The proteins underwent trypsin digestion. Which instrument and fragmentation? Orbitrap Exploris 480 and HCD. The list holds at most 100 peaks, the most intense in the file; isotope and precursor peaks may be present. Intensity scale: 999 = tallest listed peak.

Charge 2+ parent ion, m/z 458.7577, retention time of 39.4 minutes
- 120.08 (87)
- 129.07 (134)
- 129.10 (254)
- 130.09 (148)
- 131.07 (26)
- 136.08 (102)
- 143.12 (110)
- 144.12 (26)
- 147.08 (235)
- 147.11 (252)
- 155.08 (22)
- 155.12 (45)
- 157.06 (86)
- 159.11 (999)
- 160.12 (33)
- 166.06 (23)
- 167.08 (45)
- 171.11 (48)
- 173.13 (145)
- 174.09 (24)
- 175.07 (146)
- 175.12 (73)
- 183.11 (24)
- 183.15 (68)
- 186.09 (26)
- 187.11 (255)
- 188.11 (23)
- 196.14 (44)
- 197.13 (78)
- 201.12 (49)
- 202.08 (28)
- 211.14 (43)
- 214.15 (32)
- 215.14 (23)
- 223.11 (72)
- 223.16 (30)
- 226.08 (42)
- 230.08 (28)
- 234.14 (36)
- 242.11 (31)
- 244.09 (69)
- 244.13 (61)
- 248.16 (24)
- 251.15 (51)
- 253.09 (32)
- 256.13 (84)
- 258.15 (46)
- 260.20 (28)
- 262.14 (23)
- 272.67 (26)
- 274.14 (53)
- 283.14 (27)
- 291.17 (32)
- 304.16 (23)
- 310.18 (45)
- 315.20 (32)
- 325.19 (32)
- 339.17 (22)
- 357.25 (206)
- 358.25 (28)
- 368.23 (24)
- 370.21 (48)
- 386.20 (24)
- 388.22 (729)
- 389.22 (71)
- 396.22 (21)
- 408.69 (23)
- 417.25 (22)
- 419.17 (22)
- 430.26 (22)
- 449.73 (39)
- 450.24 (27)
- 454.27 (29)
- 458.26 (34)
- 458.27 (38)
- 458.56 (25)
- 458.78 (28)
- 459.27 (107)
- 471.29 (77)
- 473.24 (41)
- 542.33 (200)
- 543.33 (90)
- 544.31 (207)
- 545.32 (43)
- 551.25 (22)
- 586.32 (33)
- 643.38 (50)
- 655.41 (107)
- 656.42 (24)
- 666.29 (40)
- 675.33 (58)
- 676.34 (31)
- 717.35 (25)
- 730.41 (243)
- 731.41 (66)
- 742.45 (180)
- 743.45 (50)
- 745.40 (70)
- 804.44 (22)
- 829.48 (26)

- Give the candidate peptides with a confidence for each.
  SVSVGVPGSK, 0.99

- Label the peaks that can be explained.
  129.10 -> y1-H2O; 130.09 -> y1-NH3; 147.11 -> y1; 155.08 -> internal PG; 159.11 -> a2; 160.12 -> a2 M+1; 187.11 -> b2; 188.11 -> b2 M+1; 197.13 -> internal VP; 234.14 -> y2; 242.11 -> internal PGS; 244.13 -> internal SVG; 256.13 -> b3-H2O; 274.14 -> b3; 291.17 -> y3; 370.21 -> y4-H2O; 388.22 -> y4; 389.22 -> y4 M+1; 544.31 -> y6; 545.32 -> y6 M+1; 643.38 -> y7; 730.41 -> y8; 731.41 -> y8 M+1; 829.48 -> y9

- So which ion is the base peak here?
  What appears at m/z 159.11 is a2, namely the first 2 residues (SV), charge 1+, minus CO.

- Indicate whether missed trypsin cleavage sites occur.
  Missed sites: 0.